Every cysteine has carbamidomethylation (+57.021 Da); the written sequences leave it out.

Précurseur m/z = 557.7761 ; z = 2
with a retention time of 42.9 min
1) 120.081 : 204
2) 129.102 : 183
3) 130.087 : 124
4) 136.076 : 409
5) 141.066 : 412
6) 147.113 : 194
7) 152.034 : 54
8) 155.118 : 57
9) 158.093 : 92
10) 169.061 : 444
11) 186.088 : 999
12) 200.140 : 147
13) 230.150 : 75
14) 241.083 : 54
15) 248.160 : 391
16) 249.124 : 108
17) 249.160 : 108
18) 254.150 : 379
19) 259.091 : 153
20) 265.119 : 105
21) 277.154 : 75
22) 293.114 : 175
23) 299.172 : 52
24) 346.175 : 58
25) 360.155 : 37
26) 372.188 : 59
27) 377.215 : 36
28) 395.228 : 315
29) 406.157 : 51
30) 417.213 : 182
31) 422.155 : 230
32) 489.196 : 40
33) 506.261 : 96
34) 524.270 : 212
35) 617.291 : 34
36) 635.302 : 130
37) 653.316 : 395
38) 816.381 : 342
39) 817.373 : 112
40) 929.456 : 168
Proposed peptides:
  ANLYEEFTK (confident)
Modifications: none | Theoretical neutral mass: 1113.5342 Da | Backbone bonds with an ion: 7 of 8 | From protein: Fructose-bisphosphate aldolase class 1 (fda, S5ZL84) | Protein positions: 230-238 | Residues the ladder does not order: A1-N2
Assigned peaks:
186.088,b2
169.061,b2-NH3
136.076,imm(Y)
653.316,y5
248.160,y2
816.381,y6
395.228,y3
422.155,internal YEE
524.270,y4
120.081,imm(F)
147.113,y1
129.102,y1-H2O
293.114,internal YE
929.456,y7
259.091,internal EE
635.302,y5-H2O
130.087,y1-NH3
249.160,internal LY-CO
249.124,internal FT
265.119,internal YE-CO
506.261,y4-H2O
158.093,a2
230.150,y2-H2O
277.154,internal LY
241.083,internal EE-H2O
299.172,b3
377.215,y3-H2O

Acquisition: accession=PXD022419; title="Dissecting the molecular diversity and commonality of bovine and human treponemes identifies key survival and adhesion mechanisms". The sample: organism: Treponema pedis; material: cell pellet. For digestion, trypsin was used. MS/MS acquired on Q Exactive.